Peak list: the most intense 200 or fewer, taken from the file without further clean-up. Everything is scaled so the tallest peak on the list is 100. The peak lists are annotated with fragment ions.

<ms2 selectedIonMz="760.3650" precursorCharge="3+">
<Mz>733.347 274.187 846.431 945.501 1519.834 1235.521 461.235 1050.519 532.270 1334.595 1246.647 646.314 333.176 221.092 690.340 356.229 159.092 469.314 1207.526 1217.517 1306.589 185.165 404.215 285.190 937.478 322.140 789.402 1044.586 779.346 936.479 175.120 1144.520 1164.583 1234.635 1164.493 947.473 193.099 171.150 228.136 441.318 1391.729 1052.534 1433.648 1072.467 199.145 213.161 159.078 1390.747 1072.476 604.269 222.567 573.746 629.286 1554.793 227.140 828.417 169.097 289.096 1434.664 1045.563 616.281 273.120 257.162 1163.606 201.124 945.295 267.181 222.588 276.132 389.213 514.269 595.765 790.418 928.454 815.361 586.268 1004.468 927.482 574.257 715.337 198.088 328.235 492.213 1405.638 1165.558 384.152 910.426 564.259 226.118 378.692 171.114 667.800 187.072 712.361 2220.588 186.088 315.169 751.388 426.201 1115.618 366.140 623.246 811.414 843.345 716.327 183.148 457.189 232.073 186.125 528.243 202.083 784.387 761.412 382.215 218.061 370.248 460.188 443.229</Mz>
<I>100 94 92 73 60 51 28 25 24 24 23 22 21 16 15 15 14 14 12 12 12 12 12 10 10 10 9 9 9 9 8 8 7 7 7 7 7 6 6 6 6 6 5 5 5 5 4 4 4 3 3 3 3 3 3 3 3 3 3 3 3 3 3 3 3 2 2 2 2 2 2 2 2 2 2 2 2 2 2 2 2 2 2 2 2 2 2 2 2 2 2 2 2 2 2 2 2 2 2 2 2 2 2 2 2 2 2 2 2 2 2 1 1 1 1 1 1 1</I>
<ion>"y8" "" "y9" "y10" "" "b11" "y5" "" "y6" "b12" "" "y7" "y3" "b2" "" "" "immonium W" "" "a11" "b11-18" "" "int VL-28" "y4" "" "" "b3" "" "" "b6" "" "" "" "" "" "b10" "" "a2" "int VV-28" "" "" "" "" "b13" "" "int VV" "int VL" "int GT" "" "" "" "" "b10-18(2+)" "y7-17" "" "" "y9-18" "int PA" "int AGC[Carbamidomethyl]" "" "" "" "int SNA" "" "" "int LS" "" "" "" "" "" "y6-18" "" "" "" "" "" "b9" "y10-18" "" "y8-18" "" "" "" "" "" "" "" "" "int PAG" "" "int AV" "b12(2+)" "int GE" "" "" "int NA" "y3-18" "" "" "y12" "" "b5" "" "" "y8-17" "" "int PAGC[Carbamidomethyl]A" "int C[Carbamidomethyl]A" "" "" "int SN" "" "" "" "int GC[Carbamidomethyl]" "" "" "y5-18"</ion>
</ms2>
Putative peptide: YGTWDRPAGC[Carbamidomethyl]AVVLSNAGAGEK
Conf.: 0.99
Not ruled out: -
Calculated mass: 2278.0801 Da
Precursor mass error: -3.0 ppm
Bond coverage: 15 of 21
Measured neutral mass: 2278.073 Da
Residues the ladder does not order: Y1-G2, W4-D5, P7-G9, G20-K22

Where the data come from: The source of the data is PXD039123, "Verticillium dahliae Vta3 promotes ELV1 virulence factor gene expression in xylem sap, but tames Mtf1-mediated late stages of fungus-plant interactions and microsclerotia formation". The specimen is from Verticillium dahliae JR2. Sample details: strain: JR2; material: mycelium; medium: potato dextrose medium; time: 5 days growth; extract: GFP-Trap pull-down eluate. Digestion enzyme: trypsin. Instrument: Q Exactive HF. Fragment peaks have been charge-reduced to 1+ wherever their charge could be determined.